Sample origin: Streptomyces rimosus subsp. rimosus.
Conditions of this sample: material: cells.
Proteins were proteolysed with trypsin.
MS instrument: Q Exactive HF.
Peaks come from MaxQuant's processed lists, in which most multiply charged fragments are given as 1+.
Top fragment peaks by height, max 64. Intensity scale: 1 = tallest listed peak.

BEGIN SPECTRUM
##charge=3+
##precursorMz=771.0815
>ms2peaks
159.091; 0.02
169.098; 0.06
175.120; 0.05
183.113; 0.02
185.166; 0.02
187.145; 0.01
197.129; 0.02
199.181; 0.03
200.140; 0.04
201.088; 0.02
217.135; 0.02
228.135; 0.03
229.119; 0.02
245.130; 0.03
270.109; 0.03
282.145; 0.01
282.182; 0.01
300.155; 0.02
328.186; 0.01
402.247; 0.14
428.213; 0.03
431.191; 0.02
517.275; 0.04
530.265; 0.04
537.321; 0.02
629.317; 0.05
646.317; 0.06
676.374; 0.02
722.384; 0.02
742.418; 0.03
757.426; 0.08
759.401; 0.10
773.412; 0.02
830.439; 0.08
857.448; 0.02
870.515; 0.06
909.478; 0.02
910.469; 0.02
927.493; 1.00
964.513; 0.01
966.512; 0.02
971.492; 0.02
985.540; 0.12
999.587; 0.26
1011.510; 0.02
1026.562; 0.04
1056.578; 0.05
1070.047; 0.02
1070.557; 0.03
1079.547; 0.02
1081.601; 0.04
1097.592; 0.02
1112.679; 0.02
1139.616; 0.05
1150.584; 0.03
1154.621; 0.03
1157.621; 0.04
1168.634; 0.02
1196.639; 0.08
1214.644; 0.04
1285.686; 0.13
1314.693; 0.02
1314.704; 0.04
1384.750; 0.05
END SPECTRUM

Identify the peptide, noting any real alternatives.
KPGFEVVIDATGAVPAIEDGLGR (99%)

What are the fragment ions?
* 169.098 = int PA
* 175.120 = y1
* 197.129 = int VP
* 228.135 = int GAV
* 229.119 = int EV
* 282.182 = int PAI
* 300.155 = int IDA
* 328.186 = int EVV
* 402.247 = y4
* 431.191 = int PGFE
* 517.275 = y5
* 530.265 = int PGFEV
* 646.317 = y6
* 757.426 = b7
* 759.401 = y7
* 830.439 = y8
* 870.515 = b8
* 909.478 = y9-H2O
* 910.469 = y9-NH3
* 927.493 = y9
* 985.540 = b9
* 1026.562 = y10
* 1056.578 = b10
* 1097.592 = y11
* 1139.616 = b11-H2O
* 1154.621 = y12
* 1157.621 = b11
* 1196.639 = b12-H2O
* 1214.644 = b12
* 1285.686 = b13
* 1384.750 = b14

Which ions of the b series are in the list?
b7, b8, b9, b10, b11, b12, b13 and b14.

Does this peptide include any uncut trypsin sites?
None were missed.

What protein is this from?
2-deoxy-scyllo-inosamine dehydrogenase (tdh, A0ABY3Z938), residues 219 to 241.

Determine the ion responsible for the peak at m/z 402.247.
That peak, m/z 402.247, is y4: the last 4 residues (GLGR), charge 1+.